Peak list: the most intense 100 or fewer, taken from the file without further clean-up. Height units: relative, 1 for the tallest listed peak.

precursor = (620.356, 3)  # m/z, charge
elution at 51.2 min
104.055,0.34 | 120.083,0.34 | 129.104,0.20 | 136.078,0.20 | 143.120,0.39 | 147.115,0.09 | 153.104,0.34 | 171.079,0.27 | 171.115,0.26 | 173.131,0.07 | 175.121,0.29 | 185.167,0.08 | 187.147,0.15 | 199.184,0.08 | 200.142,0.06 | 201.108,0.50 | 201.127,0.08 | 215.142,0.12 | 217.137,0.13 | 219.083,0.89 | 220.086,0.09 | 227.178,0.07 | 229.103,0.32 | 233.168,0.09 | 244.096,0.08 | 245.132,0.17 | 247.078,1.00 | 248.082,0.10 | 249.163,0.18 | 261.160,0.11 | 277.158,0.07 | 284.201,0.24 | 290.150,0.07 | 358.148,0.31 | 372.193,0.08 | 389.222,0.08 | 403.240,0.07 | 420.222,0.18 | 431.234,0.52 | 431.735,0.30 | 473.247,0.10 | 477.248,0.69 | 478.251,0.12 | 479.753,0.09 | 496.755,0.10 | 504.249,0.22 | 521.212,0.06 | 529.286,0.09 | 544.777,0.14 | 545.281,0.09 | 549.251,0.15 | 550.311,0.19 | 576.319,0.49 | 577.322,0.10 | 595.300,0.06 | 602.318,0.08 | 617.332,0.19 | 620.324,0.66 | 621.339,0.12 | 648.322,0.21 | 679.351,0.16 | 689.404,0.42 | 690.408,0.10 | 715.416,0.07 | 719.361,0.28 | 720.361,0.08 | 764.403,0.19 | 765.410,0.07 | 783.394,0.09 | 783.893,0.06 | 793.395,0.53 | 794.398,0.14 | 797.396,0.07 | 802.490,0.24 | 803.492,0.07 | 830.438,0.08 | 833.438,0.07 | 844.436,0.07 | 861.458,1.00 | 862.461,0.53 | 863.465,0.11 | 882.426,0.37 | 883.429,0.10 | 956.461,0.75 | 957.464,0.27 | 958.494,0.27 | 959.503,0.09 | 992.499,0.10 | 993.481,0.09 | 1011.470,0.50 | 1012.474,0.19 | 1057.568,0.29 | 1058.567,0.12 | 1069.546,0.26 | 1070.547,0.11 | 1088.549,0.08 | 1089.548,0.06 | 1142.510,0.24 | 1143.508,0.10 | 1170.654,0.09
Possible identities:
1) KLSASDIDQVILVGGSTR: 99%
Mods: none | Theoretical neutral mass: 1858.0160 Da | Intensity explained: 18% | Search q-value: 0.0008 | From protein: Chaperone protein DnaK (dnaK, A0A1D2KP24) | Protein positions: 298-315 | Organism: Brochothrix thermosphacta | Measured neutral mass: 1858.046 Da | Peptide ends: one end was not made by the enzyme | Stretches of unproven order: K1-D6, I7-D8, G15-T17
Peaks accounted for: y1 = 175.121, y4 = 420.222, y5 = 477.248, y6 = 576.319, y7 = 689.404, y8 = 802.490, b6 = 602.318, b8 = 830.438, b9 = 958.494, b9^2 = 479.753, b10 = 1057.568, b10^2 = 529.286, b11 = 1170.654, y5 M+1 = 478.251, y6 M+1 = 577.322, y7 M+1 = 690.408, y8 M+1 = 803.492, b9 M+1 = 959.503, b10 M+1 = 1058.567

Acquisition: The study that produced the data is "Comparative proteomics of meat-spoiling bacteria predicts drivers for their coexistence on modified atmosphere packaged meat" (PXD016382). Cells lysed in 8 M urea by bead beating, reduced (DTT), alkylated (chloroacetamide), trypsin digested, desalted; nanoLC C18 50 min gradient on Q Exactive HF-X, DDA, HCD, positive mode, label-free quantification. The sample: material: bacterial cells; medium: meat simulation medium; time: exponential growth phase. The protein sample was treated with trypsin for digestion. The mass spectrometer used was Q Exactive HF-X, with HCD as the fragmentation method.